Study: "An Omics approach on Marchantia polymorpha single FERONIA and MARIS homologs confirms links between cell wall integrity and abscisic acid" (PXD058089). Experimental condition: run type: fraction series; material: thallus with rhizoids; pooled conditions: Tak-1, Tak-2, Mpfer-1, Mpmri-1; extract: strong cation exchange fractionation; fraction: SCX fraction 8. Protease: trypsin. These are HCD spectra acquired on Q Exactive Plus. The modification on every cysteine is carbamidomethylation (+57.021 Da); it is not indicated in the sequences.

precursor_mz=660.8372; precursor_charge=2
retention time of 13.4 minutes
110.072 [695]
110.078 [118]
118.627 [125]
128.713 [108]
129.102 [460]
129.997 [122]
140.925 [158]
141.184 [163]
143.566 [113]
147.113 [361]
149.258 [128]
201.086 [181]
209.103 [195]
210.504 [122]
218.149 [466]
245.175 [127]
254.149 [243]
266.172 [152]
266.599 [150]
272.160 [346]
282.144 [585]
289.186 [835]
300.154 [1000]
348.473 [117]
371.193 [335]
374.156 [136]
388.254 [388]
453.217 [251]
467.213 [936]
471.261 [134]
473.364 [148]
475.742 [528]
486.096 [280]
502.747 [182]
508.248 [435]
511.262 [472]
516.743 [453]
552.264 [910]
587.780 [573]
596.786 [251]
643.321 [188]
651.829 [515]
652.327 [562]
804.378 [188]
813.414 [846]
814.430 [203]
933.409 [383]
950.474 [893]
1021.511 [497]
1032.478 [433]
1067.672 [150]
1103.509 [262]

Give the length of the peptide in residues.
Residues: 13.

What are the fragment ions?
147.113 y1, 218.149 y2, 289.186 y3, 388.254 y4, 813.414 y8, 950.474 y9, 475.742 y9^2, 1021.511 y10, 511.262 y10^2, 201.086 b2, 300.154 b3, 371.193 b4, 508.248 b5, 933.409 b9, 467.213 b9^2, 1032.478 b10, 516.743 b10^2, 1103.509 b11, 552.264 b11^2, 587.780 b12^2, 129.102 y1-H2O, 502.747 y10-NH3^2, 282.144 b3-H2O, 272.160 a3, 651.829 p-H2O^2, 652.327 p-NH3^2, 209.103 internal AH, 110.072 H immonium

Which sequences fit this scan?
1. (+42.01)-GTVAHSNSHVAAK (99%)